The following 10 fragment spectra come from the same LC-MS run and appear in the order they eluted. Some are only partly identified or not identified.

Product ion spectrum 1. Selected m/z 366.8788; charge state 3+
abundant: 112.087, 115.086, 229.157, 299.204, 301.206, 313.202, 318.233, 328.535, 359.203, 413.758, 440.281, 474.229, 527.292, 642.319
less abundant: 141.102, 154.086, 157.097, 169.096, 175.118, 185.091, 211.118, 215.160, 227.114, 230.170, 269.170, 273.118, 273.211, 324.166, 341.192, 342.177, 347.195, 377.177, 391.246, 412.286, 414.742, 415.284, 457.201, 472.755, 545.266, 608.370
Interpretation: [TMT6plex]-DARAPPSR
Chance of being right: 90%
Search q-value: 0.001
Measured neutral mass: 1097.615 Da
Peak assignments: immonium R-NH3 at 112.09; y(1) at 175.12; intact tag at 230.17; y(3)-H2O at 341.19; y(3)-NH3 at 342.18; y(3) at 359.20; y(5) at 527.29

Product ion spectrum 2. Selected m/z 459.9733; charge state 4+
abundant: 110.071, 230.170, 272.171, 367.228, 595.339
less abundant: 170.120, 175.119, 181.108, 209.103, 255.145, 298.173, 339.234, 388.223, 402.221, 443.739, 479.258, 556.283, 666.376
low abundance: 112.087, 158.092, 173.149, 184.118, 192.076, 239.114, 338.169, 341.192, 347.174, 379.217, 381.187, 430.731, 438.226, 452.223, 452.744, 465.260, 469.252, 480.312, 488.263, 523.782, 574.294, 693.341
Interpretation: [TMT6plex]-HLDAHTAAHSQS[Phospho]PR
Chance of being right: 98%
Measured neutral mass: 1835.864 Da
Peak assignments: immonium H at 110.07; immonium R-NH3 at 112.09; y(1)-NH3 at 158.09; y(1) at 175.12; AH-CO internal at 181.11; b(1)++ at 184.12; AH internal at 209.10; intact tag at 230.17; HT internal at 239.11; y(2)-NH3 at 255.15; y(2) at 272.17; b(3)++ at 298.17; a(1) at 339.23; y(3)-H3PO4 at 341.19; y(6)-H3PO4++ at 347.17; b(1) at 367.23; AHTA internal at 381.19; b(5)++ at 402.22; b(6)-H2O++ at 443.74; b(6)++ at 452.74; y(4)-H3PO4 at 469.25; b(7)-H2O++ at 479.26; b(2) at 480.31; b(7)++ at 488.26; b(8)++ at 523.78; y(5)-H3PO4 at 556.28; b(3) at 595.34; b(4) at 666.38; y(6)-H3PO4 at 693.34

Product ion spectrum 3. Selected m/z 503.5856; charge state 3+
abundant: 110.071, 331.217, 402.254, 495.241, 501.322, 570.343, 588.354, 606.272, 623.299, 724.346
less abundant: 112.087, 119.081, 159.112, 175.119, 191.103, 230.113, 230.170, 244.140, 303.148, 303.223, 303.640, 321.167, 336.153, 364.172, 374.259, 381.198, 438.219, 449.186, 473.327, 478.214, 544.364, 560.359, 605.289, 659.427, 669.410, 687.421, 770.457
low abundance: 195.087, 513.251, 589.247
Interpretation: [TMT6plex]-TAVSVTQGGHS[Phospho]R
Chance of being right: 99%
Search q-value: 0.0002
Measured neutral mass: 1507.735 Da
Peak assignments: immonium H at 110.07; immonium R-NH3 at 112.09; y(1) at 175.12; y(3)-H3PO4++ at 191.10; GH internal at 195.09; TQ internal at 230.11; intact tag at 230.17; y(2)-H3PO4 at 244.14; a(1) at 303.22; b(1) at 331.22; a(2) at 374.26; y(3)-H3PO4 at 381.20; b(2) at 402.25; y(4)-H3PO4 at 438.22; a(3) at 473.33; y(5)-H3PO4 at 495.24; b(3) at 501.32; a(4) at 560.36; b(4)-H2O at 570.34; b(4) at 588.35; y(6)-H3PO4 at 623.30; a(5) at 659.43; b(5)-H2O at 669.41; b(5) at 687.42; y(7)-H3PO4 at 724.35; b(6)-H2O at 770.46

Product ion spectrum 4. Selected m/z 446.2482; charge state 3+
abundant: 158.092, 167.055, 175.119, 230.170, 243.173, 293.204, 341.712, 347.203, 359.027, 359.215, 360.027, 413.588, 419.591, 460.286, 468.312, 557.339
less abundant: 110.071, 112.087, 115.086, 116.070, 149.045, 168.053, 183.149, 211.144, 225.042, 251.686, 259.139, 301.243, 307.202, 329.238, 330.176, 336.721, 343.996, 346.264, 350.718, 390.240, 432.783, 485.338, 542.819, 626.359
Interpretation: [TMT6plex]-VRQS[Phospho]PLATR
Chance of being right: 99%
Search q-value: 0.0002
Measured neutral mass: 1335.723 Da
Peak assignments: immonium R-NH3 at 112.09; y(1)-NH3 at 158.09; y(1) at 175.12; PL-CO internal at 183.15; PL internal at 211.14; intact tag at 230.17; b(2)++ at 243.17; y(2)-NH3 at 259.14; a(1) at 301.24; b(3)++ at 307.20; b(1) at 329.24; y(3)-NH3 at 330.18; b(4)-H3PO4++ at 341.71; y(3) at 347.20; b(5)-H3PO4++ at 390.24; p-H3PO4+++ at 413.59; y(4) at 460.29; b(2)-NH3 at 468.31; b(2) at 485.34; y(5) at 557.34; y(6)-H3PO4 at 626.36

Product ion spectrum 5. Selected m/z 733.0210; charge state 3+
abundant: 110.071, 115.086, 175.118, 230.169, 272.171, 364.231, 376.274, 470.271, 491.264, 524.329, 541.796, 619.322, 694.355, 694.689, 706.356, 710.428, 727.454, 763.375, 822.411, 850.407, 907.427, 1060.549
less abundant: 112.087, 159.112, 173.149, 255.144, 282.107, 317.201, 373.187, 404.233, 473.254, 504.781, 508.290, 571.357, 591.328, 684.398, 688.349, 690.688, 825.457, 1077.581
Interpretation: [TMT6plex]-SSSQSGSGPSS[Phospho]PDSVLRPR
Chance of being right: 90%
Runners-up: [TMT6plex]-SSSQSGSGPS[Phospho]SPDSVLRPR (prob. 5%)
Measured neutral mass: 2196.041 Da
Peak assignments, assuming the first: immonium R-NH3 at 112.09; y(1) at 175.12; intact tag at 230.17; y(2)-NH3 at 255.14; y(2) at 272.17; b(1) at 317.20; y(6)++ at 364.23; b(2) at 404.23; y(8)++ at 470.27; b(3)-H2O at 473.25; b(3) at 491.26; y(9)-H3PO4++ at 504.78; y(4)-NH3 at 524.33; a(4) at 591.33; b(4) at 619.32; b(5)-H2O at 688.35; b(5) at 706.36; y(6)-NH3 at 710.43; y(6) at 727.45; b(6) at 763.38; a(7) at 822.41; y(7)-NH3 at 825.46; b(7) at 850.41; b(8) at 907.43

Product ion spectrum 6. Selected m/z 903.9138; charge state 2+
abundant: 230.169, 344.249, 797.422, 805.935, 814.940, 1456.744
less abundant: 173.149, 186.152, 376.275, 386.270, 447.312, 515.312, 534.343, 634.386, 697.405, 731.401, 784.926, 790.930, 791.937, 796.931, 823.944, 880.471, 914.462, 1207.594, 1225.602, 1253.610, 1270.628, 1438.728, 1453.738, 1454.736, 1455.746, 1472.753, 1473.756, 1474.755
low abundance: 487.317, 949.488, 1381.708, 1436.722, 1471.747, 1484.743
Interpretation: [TMT6plex]-REFS[Phospho]GGS[Phospho]YSAK[TMT6plex]
Chance of being right: 98%
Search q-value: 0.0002
Measured neutral mass: 1805.813 Da
Peak assignments: intact tag at 230.17; y(1) at 376.28; b(1) at 386.27; y(2) at 447.31; a(2) at 487.32; b(2) at 515.31; y(3) at 534.34; a(3) at 634.39; y(4) at 697.41; b(4)-H3PO4 at 731.40; y(7)-H3PO4 at 880.47

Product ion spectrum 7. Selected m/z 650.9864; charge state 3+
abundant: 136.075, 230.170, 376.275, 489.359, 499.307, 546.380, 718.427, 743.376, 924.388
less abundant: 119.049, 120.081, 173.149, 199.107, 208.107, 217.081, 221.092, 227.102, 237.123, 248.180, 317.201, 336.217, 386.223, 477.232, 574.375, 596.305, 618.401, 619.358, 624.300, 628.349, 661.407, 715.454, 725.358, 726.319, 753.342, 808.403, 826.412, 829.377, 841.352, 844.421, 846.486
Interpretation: [TMT6plex]-SS[Phospho]LEDTYGAGDGLK[TMT6plex]
Chance of being right: 98%
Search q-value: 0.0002
Measured neutral mass: 1949.937 Da
Peak assignments: immonium Y at 136.08; DT internal at 217.08; YG internal at 221.09; intact tag at 230.17; b(1) at 317.20; y(1) at 376.28; b(2)-H3PO4 at 386.22; y(2) at 489.36; b(3)-H3PO4 at 499.31; y(3) at 546.38; b(4)-H3PO4 at 628.35; y(4) at 661.41; y(5) at 718.43; b(4) at 726.32; b(5)-H3PO4 at 743.38; b(5) at 841.35; b(6)-H3PO4 at 844.42; y(7) at 846.49; b(6)-H2O at 924.39

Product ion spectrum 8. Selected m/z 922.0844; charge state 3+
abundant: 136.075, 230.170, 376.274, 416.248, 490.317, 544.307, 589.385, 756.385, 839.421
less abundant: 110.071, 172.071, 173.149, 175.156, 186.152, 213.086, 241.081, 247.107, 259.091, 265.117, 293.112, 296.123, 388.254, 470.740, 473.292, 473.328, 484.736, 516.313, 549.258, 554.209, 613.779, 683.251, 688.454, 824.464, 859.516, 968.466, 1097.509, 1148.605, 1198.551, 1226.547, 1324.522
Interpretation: [TMT6plex]-WQPDT[Phospho]EEEYEDSSGNVVNK[TMT6plex]
Chance of being right: 99%
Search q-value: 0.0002
Measured neutral mass: 2763.231 Da
Peak assignments: immonium Y at 136.08; GN internal at 172.07; PD internal at 213.09; intact tag at 230.17; EE-H2O internal at 241.08; EE internal at 259.09; EY-CO internal at 265.12; EY internal at 293.11; y(1) at 376.27; a(1) at 388.25; b(1) at 416.25; y(2)-NH3 at 473.29; y(2) at 490.32; a(2) at 516.31; b(2) at 544.31; y(3) at 589.39; y(4) at 688.45; b(4) at 756.39; b(5)-H3PO4 at 839.42; y(6) at 859.52; b(6)-H3PO4 at 968.47; b(7)-H3PO4 at 1097.51; y(9) at 1148.61; b(8)-H3PO4 at 1226.55; b(8) at 1324.52

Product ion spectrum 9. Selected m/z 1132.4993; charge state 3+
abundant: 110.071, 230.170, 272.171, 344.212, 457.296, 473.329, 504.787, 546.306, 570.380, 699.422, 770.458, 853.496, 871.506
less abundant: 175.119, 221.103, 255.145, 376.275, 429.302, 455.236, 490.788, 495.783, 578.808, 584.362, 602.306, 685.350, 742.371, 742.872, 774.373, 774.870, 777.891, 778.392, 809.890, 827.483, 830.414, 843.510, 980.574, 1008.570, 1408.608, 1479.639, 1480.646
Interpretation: [TMT6plex]-NIIEATHM[Oxidation]YDNAAEAC[Carbamidomethyl]STTEEVFNS[Phospho]PR
Chance of being right: 99%
Measured neutral mass: 3394.476 Da
Peak assignments: immonium H at 110.07; y(1) at 175.12; intact tag at 230.17; y(2)-NH3 at 255.15; y(2) at 272.17; b(1) at 344.21; a(2) at 429.30; y(4)-H3PO4 at 455.24; b(2) at 457.30; b(7)-H2O++ at 495.78; b(7)++ at 504.79; b(3) at 570.38; y(5)-H3PO4 at 602.31; b(4) at 699.42; b(5) at 770.46; b(11)++ at 774.37; b(11)++ 13C at 774.87; b(12)++ at 809.89; y(7)-H3PO4 at 830.41; a(6) at 843.51; b(6)-H2O at 853.50; b(6) at 871.51; a(7) at 980.57; b(7) at 1008.57; y(12)-H3PO4 at 1408.61; y(13)-H3PO4 at 1479.64; y(13)-H3PO4 13C at 1480.65

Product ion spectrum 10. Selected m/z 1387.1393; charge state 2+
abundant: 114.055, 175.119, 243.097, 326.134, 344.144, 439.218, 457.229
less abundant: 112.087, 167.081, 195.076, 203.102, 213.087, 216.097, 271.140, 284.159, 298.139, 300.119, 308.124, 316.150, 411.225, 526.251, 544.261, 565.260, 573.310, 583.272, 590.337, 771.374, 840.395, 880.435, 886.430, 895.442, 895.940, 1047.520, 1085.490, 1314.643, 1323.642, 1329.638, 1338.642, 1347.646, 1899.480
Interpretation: [Acetyl]-AETLSGLGDSGAAGAAALSSAS[Phospho]SETGTRR
Chance of being right: 35%
Runners-up: [Acetyl]-AETLSGLGDSGAAGAAALSS[Phospho]ASSETGTRR (prob. 30%); [Acetyl]-AETLSGLGDSGAAGAAALSSASS[Phospho]ETGTRR (prob. 20%)
Measured neutral mass: 2772.264 Da
Peak assignments, assuming the first: immonium R-NH3 at 112.09; b(1) at 114.06; y(1) at 175.12; SGA internal at 216.10; b(2) at 243.10; AAGA internal at 271.14; a(3) at 316.15; b(3)-H2O at 326.13; b(3) at 344.14; b(4)-H2O at 439.22; b(4) at 457.23; b(5)-H2O at 526.25; b(5) at 544.26; y(5)-NH3 at 573.31; b(6)-H2O at 583.27; y(5) at 590.34; y(20)-H3PO4++ at 895.44; y(20)-H3PO4++ 13C at 895.94

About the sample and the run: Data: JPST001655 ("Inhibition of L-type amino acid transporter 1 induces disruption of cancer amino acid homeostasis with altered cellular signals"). The sample was sourced from Homo sapiens. Recorded for this sample: material: biliary tract cancer cells; strain: KKU-100; time: 15 min; extract: Fe(III)-IMAC phosphopeptide enrichment. Digestion of the proteins employed trypsin. The instrument used was Q Exactive.